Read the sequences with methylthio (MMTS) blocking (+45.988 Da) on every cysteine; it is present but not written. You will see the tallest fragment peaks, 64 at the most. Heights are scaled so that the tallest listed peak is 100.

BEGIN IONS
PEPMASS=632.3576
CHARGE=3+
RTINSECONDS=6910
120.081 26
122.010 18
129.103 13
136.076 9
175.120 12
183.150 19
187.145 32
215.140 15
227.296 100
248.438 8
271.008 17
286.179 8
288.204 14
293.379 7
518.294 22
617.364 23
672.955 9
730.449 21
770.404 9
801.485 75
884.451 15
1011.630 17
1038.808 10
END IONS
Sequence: TLAENAGLNPIAIVTELR (prob. 0.99)
Molecular formula: C83H143N23O27
Error: -0.7 ppm
Cleavages seen: 10 of 17
Observed mass: 1894.051 Da
Peptide ends: one end was not made by the enzyme
Residues the ladder does not order: T1-L2, E4-L8, P10-I11, T15-E16
Peak identities:
ion	m/z
y7	801.485
a2	187.145
y5	617.364
y4	518.294
y6	730.449
y9	1011.630
b2	215.140
b9	884.451
y2	288.204
y1	175.120
b8	770.404
b3	286.179

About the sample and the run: The sample derives from Arabidopsis thaliana. Recorded for this sample: strain: Col-0; material: seedlings, 7-day-old; extract: streptavidin pull-down of biotinylated proteins, on-bead trypsin digest. Cleaved with trypsin. Fragment spectra were generated by HCD and measured on Orbitrap Exploris 480.